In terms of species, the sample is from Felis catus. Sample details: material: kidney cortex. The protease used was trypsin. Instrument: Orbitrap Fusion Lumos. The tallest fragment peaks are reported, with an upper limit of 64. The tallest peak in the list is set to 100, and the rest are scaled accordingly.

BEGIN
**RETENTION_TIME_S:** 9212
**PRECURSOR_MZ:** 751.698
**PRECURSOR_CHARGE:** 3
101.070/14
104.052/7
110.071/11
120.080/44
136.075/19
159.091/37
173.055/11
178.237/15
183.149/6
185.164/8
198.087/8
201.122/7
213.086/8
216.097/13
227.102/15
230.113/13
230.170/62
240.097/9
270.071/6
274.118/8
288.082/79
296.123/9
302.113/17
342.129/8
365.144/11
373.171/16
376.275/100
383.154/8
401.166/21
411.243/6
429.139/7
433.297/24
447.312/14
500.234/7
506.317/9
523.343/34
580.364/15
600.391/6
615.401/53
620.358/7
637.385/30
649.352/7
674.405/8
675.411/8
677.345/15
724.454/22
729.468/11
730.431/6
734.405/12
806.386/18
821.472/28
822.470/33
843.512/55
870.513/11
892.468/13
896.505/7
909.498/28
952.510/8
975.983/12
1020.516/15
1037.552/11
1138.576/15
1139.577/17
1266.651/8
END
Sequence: DGDLVDWWTQQSANNFK[TMT6plex] (0.99)
PTMs: a TMT 6/10/11-plex tag on K17 | Elemental formula: C98[13C]4H146N25[15N]O32 | Intensity explained: 56% | Backbone bonds with an ion: 11 of 16 | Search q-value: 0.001 | Taxon: Felis catus | Order taken from the database: D1-G2, D6-W8, T9-Q10, A13-N14
Annotated peaks:
mz,ion
376.275,y1+
523.343,y2+
637.385,y3+
822.470,y5+
909.498,y6+
1037.552,y7+
1266.651,y9+
173.055,b2+
288.082,b3+
401.166,b4+
500.234,b5+
506.317,y2-NH3+
620.358,y3-NH3+
734.405,y4-NH3+
892.468,y6-NH3+
270.071,b3-H2O+
383.154,b4-H2O+
373.171,a4+
198.087,int(QS-H2O)
216.097,int(QS)
230.113,int(TQ)
274.118,int(DW-CO)
302.113,int(DW)
101.070,immonium Q
120.080,immonium F
159.091,immonium W
230.170,whole tag